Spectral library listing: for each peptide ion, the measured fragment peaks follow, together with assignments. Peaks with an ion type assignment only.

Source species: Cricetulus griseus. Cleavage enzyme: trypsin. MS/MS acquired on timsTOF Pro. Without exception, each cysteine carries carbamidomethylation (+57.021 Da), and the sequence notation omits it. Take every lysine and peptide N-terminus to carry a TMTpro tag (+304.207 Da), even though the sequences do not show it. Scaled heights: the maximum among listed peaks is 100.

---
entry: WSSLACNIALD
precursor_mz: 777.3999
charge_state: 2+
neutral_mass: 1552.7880
ms2:
- [491.2920, 9, "b1"]
- [578.3230, 6, "b2"]
- [647.3420, 17, "b3-H2O"]
- [665.3540, 38, "b3"]
- [760.4310, 13, "b4-H2O"]
- [831.4650, 5, "b5-H2O"]
- [849.4750, 100, "b5"]
- [981.5120, 4, "a6"]
- [1009.5080, 25, "b6"]
- [1095.5551, 6, "a7"]
- [1123.5510, 40, "b7"]
- [1236.6370, 31, "b8"]
- [1290.6320, 7, "b9-NH3"]
Assignment confidence: high